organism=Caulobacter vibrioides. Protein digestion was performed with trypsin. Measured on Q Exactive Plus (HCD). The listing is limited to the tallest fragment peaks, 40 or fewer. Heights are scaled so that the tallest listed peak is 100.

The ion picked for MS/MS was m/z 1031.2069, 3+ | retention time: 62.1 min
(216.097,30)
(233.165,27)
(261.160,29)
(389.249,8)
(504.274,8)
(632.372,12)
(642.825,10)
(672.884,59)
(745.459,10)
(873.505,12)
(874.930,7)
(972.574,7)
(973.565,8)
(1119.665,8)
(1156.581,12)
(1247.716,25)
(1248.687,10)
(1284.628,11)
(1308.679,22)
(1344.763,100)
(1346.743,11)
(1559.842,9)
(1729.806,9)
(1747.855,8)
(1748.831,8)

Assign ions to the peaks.
389.249 y3 +TIR | 504.274 y4 +D | 632.372 y5 +K | 745.459 y6 +L | 873.505 y7 +Q | 972.574 y8 +V | 1119.665 y9 +F | 1247.716 y11 +GA | 1344.763 y12 +P | 672.884 y12^2 | 1559.842 y14 +NT | 1308.679 y23^2 | 261.160 b2 +FL | 1156.581 b10 | 1284.628 b11 +Q | 642.825 b11^2 | 1747.855 b15 | 1729.806 b15-H2O | 233.165 a2 | 216.097 SQ internal

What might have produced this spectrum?
FLSQPFHVAEQFTNTPGAFVQLKDTIR
Match probability: 99%

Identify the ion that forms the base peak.
The m/z 1344.763 peak is y12, meaning the last 12 residues (PGAFVQLKDTIR), charge 1+.